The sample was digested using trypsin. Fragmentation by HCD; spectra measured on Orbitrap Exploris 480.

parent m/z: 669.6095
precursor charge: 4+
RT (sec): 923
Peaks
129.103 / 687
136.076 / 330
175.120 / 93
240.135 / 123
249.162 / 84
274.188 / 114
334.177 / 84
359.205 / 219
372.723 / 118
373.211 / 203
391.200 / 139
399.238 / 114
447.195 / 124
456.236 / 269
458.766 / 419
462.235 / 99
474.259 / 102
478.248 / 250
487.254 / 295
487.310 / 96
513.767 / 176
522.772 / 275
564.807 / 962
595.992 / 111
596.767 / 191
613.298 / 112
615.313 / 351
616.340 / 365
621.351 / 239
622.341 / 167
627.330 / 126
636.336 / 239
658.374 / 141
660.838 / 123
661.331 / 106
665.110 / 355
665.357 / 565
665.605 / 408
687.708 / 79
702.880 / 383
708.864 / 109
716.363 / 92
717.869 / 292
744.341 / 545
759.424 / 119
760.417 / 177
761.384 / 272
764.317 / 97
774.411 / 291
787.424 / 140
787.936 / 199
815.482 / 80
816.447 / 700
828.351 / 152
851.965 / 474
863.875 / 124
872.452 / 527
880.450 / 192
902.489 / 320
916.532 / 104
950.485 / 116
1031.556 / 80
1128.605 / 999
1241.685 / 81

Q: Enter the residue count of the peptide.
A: The peptide has 24 residues.

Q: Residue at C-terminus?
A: R, arginine.

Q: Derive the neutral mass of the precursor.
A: 2674.409 Da, from (m/z − 1.00728) × 4.

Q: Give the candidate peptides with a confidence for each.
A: RLESEEKTAGGLYIPDTAKEKPSR, 99%

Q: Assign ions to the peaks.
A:
imm. Y 136.076
y1 175.120
internal-GLY 334.177
y3 359.205
y6++ 372.723
internal-GGLY 391.200
b3 399.238
y8++ 458.766
b8-H2O++ 478.248
b8++ 487.254
b9-H2O++ 513.767
b9++ 522.772
y10++ 564.807
b5 615.313
y5 616.340
y11++ 621.351
b12-H2O++ 627.330
b12++ 636.336
precursor-H2O++++ 665.110
precursor-NH3++++ 665.357
precursor-NH3++++ M+1 665.605
y19+++ 687.708
y12++ 702.880
b13-H2O++ 708.864
b13++ 717.869
y13++ 759.424
b14++ 774.411
y14++ 787.936
y7 815.482
y15++ 816.447
y16++ 851.965
b7 872.452
b16++ 880.450
y17++ 902.489
y8 916.532
y9 1031.556
y10 1128.605
y11 1241.685

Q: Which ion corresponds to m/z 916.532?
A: The peak at m/z 916.532 is the ion y8, which here means the last 8 residues (TAKEKPSR), charge 1+.